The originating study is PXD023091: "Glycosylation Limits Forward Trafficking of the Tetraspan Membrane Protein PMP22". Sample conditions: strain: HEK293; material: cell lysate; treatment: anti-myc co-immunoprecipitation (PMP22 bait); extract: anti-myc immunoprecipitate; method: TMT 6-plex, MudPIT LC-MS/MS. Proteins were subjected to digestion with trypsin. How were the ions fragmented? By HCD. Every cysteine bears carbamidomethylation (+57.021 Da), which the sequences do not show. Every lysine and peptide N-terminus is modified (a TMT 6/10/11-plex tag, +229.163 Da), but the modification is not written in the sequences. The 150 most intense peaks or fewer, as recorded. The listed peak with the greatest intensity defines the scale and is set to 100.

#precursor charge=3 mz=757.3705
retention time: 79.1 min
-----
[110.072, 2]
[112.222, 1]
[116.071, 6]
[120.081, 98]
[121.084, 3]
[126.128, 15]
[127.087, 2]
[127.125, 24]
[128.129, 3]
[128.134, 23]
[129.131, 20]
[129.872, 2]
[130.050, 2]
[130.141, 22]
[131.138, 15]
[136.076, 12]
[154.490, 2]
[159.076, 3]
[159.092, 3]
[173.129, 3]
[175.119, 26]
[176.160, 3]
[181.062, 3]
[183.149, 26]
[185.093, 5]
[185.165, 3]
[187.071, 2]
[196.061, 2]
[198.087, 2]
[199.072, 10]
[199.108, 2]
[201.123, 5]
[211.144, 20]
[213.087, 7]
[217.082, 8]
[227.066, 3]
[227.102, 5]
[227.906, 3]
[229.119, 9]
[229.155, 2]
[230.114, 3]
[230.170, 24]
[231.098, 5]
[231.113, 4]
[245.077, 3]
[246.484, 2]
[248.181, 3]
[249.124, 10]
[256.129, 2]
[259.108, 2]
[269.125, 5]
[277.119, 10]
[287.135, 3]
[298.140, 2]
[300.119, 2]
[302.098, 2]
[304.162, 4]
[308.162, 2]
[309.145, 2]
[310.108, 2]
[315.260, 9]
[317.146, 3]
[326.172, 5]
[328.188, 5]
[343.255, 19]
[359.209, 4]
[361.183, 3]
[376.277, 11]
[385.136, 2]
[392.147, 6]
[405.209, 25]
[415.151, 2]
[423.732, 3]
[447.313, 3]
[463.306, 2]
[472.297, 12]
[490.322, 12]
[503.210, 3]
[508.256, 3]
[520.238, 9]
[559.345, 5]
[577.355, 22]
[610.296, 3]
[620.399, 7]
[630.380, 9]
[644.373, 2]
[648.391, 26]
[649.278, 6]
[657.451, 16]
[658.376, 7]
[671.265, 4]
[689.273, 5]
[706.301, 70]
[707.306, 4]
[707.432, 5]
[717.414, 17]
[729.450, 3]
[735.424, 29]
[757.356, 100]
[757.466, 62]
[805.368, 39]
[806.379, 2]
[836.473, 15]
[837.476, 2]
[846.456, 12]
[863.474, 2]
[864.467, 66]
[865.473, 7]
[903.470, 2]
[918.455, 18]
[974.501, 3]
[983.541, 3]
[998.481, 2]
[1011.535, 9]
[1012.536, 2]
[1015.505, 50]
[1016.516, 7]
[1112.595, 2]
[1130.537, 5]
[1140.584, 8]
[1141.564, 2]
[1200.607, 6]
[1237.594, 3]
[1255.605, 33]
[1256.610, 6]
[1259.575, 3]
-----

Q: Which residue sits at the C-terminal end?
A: That is arginine (R).

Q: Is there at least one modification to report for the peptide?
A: Negative.

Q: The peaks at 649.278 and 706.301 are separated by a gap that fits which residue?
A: The gap amounts to 57.023; the matching residue is glycine (G) at residue mass 57.021.

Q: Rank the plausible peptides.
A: LFSASEFEDPLVGEDTER
Estimated confidence: 0.99
Other candidates: n/a

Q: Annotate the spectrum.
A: [(120.081, "imm(F)"), (121.084, "imm(F) isotope"), (126.128, "reporter ion"), (127.125, "reporter ion"), (128.129, "reporter ion"), (128.134, "reporter ion"), (129.131, "reporter ion"), (130.141, "reporter ion"), (131.138, "reporter ion"), (159.076, "int. SA"), (175.119, "y1"), (183.149, "int. PL-CO"), (185.093, "int. DP-CO"), (187.071, "int. GE"), (199.072, "int. SE-H2O"), (211.144, "int. PL"), (213.087, "int. DP"), (217.082, "int. SE"), (227.066, "int. ED-H2O"), (230.170, "intact tag"), (231.098, "int. TE"), (245.077, "int. ED"), (249.124, "int. EF-CO"), (259.108, "int. EF-H2O"), (277.119, "int. EF"), (287.135, "y2-NH3"), (302.098, "int. GED"), (304.162, "y2"), (315.260, "a1"), (326.172, "int. DPL"), (343.255, "b1"), (392.147, "int. FED"), (405.209, "y3"), (490.322, "b2"), (503.210, "y4-NH3"), (508.256, "y9++"), (520.238, "y4"), (559.345, "b3-H2O"), (577.355, "b3"), (620.399, "a4"), (630.380, "b4-H2O"), (648.391, "b4"), (649.278, "y5"), (689.273, "y6-NH3"), (706.301, "y6"), (707.306, "y6 isotope"), (707.432, "a5"), (717.414, "b5-H2O"), (735.424, "b5"), (805.368, "y7"), (806.379, "y7 isotope"), (836.473, "a6"), (837.476, "a6 isotope"), (846.456, "b6-H2O"), (864.467, "b6"), (865.473, "b6 isotope"), (918.455, "y8"), (983.541, "a7"), (998.481, "y9-NH3"), (1011.535, "b7"), (1012.536, "b7 isotope"), (1015.505, "y9"), (1016.516, "y9 isotope"), (1130.537, "y10"), (1140.584, "b8"), (1237.594, "b9-H2O"), (1255.605, "b9"), (1256.610, "b9 isotope"), (1259.575, "y11")]

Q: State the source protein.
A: Squalene synthase (FDFT1, P37268), residues 186 to 203.

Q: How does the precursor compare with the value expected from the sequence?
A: Calculated m/z 757.3724 implies an error of -2.5 ppm.

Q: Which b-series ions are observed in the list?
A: b1, b2, b3, b4, b5, b6, b7, b8 and b9.

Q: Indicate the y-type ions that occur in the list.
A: y1, y2, y3, y4, y5, y6, y7, y8, y9, y10 and y11.